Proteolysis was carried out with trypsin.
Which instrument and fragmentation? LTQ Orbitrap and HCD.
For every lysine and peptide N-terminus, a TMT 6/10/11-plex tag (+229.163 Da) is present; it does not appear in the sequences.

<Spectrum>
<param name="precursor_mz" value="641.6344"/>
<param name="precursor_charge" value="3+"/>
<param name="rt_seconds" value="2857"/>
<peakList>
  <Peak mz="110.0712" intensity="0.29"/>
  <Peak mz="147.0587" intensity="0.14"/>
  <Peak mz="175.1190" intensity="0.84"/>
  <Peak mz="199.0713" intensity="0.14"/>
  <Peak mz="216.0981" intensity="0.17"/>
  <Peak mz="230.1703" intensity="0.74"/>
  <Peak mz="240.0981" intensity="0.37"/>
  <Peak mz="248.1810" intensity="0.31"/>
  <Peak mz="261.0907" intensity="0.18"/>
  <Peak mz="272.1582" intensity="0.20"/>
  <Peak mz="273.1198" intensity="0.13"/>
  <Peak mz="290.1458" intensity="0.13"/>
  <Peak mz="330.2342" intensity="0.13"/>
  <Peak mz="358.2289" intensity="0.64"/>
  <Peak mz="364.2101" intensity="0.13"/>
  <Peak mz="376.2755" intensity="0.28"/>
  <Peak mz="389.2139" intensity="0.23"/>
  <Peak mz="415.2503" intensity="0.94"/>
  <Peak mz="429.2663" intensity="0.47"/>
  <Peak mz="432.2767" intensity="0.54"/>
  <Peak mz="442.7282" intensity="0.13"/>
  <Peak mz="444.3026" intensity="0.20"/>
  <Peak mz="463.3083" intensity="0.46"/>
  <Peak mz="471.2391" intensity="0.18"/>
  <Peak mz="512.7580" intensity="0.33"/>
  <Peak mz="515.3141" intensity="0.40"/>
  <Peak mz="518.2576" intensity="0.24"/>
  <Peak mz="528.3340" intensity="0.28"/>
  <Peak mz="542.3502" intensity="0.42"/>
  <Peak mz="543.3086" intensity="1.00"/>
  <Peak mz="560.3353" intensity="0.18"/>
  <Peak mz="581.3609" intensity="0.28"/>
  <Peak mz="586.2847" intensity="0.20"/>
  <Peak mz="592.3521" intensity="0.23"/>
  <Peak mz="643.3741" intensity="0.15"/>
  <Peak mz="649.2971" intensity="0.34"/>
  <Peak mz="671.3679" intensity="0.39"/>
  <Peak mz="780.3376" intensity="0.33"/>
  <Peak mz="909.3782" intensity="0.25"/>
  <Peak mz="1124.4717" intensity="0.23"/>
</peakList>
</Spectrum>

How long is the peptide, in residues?
It contains 15 residues.

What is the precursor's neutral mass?
1921.881 Da, found by subtracting 1.00728 from the m/z and multiplying the difference by 3.

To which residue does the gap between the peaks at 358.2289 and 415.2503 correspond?
The residue mass of glycine (G) is 57.0215, which matches the gap of 57.0214.

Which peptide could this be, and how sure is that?
GAGQQQSQEMMEVDR (confidence 0.99)

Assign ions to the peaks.
y1 +R	175.1190
y2 +D	290.1458
y3 +V	389.2139
y4 +E	518.2576
y5 +M	649.2971
y6 +M	780.3376
y7 +E	909.3782
y9 +SQ	1124.4717
b2 +GA	358.2289
b3 +G	415.2503
b4 +Q	543.3086
b5 +Q	671.3679
y2-17	273.1198
a2	330.2342
a4	515.3141
a5	643.3741
internal QS	216.0981
internal EM	261.0907
tag ion	230.1703

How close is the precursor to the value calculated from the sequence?
Referenced to the computed m/z of 641.6348, the error is -0.6 ppm.